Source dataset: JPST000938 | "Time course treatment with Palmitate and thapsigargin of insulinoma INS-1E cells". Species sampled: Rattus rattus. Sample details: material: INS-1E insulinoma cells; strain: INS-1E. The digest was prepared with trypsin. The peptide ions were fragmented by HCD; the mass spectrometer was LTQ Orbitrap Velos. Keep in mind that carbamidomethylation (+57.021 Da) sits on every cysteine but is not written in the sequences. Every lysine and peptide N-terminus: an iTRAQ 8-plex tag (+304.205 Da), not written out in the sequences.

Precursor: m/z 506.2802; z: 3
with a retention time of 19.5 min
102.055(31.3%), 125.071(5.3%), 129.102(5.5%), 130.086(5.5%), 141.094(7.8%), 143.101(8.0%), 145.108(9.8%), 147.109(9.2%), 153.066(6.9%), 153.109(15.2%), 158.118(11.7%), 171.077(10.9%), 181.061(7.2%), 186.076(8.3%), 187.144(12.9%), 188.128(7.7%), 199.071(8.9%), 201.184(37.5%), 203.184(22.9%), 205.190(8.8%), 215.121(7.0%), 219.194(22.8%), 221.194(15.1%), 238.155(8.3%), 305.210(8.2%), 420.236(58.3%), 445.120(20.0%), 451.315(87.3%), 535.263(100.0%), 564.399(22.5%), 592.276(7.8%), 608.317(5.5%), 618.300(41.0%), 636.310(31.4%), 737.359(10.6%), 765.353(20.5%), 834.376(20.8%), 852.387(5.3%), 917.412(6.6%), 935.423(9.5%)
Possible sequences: {"DDTESTLK": "99%"}
PTMs: only the fixed ones
Calculated mass: 1515.8242 Da
Backbone bonds with an ion: 7 of 7
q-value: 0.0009
Protein: Symplekin scaffold protein (Sympk, A0A0G2K1E5)
Protein positions: 469-476
Measured neutral mass: 1515.819 Da
Stretches of unproven order: none
Assigned peaks:
b2	535.26
y1	451.32
b1	420.24
b3-18	618.30
b3	636.31
E immonium	102.06
y2	564.40
b5-18	834.38
b4	765.35
a4	737.36
b6-18	935.42
whole tag	305.21
a3	608.32
b5	852.39